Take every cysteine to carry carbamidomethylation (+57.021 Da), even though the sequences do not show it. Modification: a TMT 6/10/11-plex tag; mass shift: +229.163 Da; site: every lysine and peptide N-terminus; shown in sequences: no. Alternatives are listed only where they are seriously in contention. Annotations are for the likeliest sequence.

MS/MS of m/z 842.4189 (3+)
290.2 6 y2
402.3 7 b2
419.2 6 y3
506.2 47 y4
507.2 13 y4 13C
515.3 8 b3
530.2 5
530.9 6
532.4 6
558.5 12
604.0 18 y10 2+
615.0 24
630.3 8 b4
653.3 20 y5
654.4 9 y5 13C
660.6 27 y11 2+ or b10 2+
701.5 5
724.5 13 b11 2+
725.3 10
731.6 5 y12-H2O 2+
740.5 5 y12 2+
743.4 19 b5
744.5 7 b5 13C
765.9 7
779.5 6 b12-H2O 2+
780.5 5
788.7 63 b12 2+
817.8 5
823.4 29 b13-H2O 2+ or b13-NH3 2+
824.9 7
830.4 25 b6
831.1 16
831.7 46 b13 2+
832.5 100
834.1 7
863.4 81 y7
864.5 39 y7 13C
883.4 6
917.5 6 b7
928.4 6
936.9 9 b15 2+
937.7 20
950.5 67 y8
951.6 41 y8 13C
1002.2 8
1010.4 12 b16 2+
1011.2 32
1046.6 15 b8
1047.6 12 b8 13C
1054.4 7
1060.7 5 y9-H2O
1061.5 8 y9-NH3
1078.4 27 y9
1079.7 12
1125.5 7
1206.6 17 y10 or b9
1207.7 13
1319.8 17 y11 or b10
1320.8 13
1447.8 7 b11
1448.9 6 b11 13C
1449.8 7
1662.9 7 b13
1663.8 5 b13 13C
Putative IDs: {"ATLDLSSECLQQSPLFSEDR": "almost certain"}
Elemental formula: C104[13C]4H174N27[15N]O39S | Share of listed intensity explained: 69% | Bonds covered: 15 of 19 | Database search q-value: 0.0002 | Protein match: COMM domain-containing protein 5 (PAPYR_156, A0ABQ8UWU2) | Location: 40-59

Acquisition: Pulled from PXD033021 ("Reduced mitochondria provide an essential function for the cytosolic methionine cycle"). Material from Paratrimastix pyriformis was analysed. Digested with trypsin. Instrument and fragmentation method: Orbitrap Fusion, CID. MS2 resolution: low (0.5 m/z tolerance).